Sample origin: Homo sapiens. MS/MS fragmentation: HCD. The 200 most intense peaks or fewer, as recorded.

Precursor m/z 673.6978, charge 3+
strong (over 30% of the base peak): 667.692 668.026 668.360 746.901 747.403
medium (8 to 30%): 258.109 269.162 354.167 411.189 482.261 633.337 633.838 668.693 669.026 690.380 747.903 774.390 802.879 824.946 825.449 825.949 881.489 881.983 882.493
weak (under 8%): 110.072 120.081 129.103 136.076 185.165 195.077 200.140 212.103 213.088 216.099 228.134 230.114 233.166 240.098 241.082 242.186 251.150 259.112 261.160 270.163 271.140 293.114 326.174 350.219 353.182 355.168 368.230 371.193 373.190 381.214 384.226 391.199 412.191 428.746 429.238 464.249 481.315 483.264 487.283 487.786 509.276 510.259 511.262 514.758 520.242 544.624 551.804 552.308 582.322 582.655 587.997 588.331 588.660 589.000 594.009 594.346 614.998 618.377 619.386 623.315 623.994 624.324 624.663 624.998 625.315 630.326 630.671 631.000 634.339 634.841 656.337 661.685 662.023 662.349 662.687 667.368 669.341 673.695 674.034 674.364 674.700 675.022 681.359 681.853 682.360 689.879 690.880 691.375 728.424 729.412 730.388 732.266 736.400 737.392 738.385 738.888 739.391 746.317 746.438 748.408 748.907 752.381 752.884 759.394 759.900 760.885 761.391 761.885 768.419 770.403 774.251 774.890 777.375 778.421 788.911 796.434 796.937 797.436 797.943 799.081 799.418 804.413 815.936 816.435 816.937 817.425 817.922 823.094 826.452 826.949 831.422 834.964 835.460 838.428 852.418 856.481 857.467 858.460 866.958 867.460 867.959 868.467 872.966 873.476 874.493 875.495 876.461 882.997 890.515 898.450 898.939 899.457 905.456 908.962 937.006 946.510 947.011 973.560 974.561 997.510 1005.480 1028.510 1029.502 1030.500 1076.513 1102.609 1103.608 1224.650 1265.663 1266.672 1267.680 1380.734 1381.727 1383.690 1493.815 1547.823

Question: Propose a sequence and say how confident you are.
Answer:
- QELGVNLYEVQQHLVHL - 99%

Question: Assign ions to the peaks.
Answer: 269.162: y2 +HL, 368.230: y3 +V, 481.315: y4 +L, 618.377: y5 +H, 746.438: y6 +Q, 874.493: y7 +Q, 973.560: y8 +V, 487.283: y8(2+), 1102.609: y9 +E, 551.804: y9(2+), 1265.663: y10 +Y, 633.337: y10(2+), 689.879: y11(2+) +L, 746.901: y12(2+) +N, 796.434: y13(2+) +V, 824.946: y14(2+) +G, 881.489: y15(2+) +L, 587.997: y15(3+), 258.109: b2 +QE, 371.193: b3 +L, 251.150: y2-18, 350.219: y3-18, 729.412: y6-17, 857.467: y7-17, 429.238: y7-17(2+), 738.385: y12-17(2+), 815.936: y14-18(2+), 816.435: y14-17(2+), 937.006: y16-18(2+), 240.098: b2-18, 241.082: b2-17, 353.182: b3-18, 354.167: b3-17, 411.189: b4-17, 509.276: b5-18, 510.259: b5-17, 623.315: b6-18, 736.400: b7-18, 899.457: b8-18, 1028.510: b9-18, 1383.690: b12-18, 760.885: b13-18(2+), 817.425: b14-18(2+), 817.922: b14-17(2+), 866.958: b15-18(2+), 230.114: a2, 667.692: p-18(3+), 668.026: p-17(3+), 673.695: p(3+), 200.140: int(NL-28), 228.134: int(NL), 271.140: int(GVN), 293.114: int(YE), 384.226: int(LGVN), 391.199: int(NLY), 520.242: int(NLYE), 110.072: imm H, 136.076: imm Y, 259.112: b2 M+1, 270.163: y2 M+1, 355.168: b3-17 M+1, 412.191: b4-17 M+1, 487.786: y8(2+) M+1, 511.262: b5-17 M+1, 552.308: y9(2+) M+1, 588.331: y15(3+) M+1, 588.660: y15(3+) M+2, 589.000: y15(3+) M+3, 633.838: y10(2+) M+1, 634.339: y10(2+) M+2, 634.841: y10(2+) M+3, 668.360: p-17(3+) M+1, 668.693: p-17(3+) M+2, 669.026: p-17(3+) M+3, 674.034: p(3+) M+1, 674.364: p(3+) M+2, 674.700: p(3+) M+3, 690.380: y11(2+) M+1, 690.880: y11(2+) M+2, 738.888: y12-17(2+) M+1, 739.391: y12-17(2+) M+2, 747.403: y12(2+) M+1, 747.903: y12(2+) M+2, 748.408: y12(2+) M+3, 761.391: b13-18(2+) M+1, 796.937: y13(2+) M+1, 797.436: y13(2+) M+2, 797.943: y13(2+) M+3, 816.937: y14-17(2+) M+1, 825.449: y14(2+) M+1, 825.949: y14(2+) M+2, 826.452: y14(2+) M+3, 867.460: b15-18(2+) M+1, 867.959: b15-18(2+) M+2, 868.467: b15-18(2+) M+3, 875.495: y7 M+1, 881.983: y15(2+) M+1, 974.561: y8 M+1, 1103.608: y9 M+1, 1266.672: y10 M+1, 1267.680: y10 M+2